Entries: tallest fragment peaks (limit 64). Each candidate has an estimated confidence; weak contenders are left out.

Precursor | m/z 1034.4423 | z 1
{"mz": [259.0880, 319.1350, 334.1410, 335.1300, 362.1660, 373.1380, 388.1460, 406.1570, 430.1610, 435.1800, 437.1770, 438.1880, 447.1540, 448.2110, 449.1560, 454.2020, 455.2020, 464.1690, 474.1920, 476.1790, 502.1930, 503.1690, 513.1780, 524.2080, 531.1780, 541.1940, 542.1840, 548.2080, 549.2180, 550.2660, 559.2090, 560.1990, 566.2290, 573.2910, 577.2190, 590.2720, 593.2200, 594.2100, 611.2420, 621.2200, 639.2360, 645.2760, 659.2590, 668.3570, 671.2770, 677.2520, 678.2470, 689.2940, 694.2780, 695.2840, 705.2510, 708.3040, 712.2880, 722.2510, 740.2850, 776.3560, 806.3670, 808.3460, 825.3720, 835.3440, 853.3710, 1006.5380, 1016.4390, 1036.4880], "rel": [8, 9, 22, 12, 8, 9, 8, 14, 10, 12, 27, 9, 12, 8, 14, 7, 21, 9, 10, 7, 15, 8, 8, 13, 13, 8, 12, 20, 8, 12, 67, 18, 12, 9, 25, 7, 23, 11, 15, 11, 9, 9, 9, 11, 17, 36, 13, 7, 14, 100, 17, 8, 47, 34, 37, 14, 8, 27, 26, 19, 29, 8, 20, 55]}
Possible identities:
1. EEFNGYLY 99%
Formula: C49H63N9O16 | Error: -4.1 ppm | Bond coverage: 5 of 7 | Precursor neutral mass: 1033.435 Da | Order not shown by the fragments: N4-G5
Peak annotations:
y6: 776.3560
b2: 259.0880
b3: 406.1570
b5: 577.2190
b6: 740.2850
b7: 853.3710
b4-H2O: 502.1930
b4-NH3: 503.1690
b5-H2O: 559.2090
b5-NH3: 560.1990
b7-H2O: 835.3440
a5: 549.2180
a6: 712.2880
a7: 825.3720
prec-H2O: 1016.4390
FNG internal: 319.1350
NGY internal: 335.1300
NGYL internal: 448.2110

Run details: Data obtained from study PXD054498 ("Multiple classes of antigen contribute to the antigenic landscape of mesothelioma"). The sample was obtained from Homo sapiens. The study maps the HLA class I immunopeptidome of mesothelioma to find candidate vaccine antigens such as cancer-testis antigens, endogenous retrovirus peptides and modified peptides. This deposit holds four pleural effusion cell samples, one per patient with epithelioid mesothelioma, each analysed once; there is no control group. Conditions of this sample: material: pleural effusion cells; clinical group: epithelioid malignant pleural mesothelioma; extract: HLA class I peptides (W6/32 immunoprecipitation). No protease digestion was performed before the peptides were measured. Instrument for these spectra: Bruker Daltonics timsTOF series.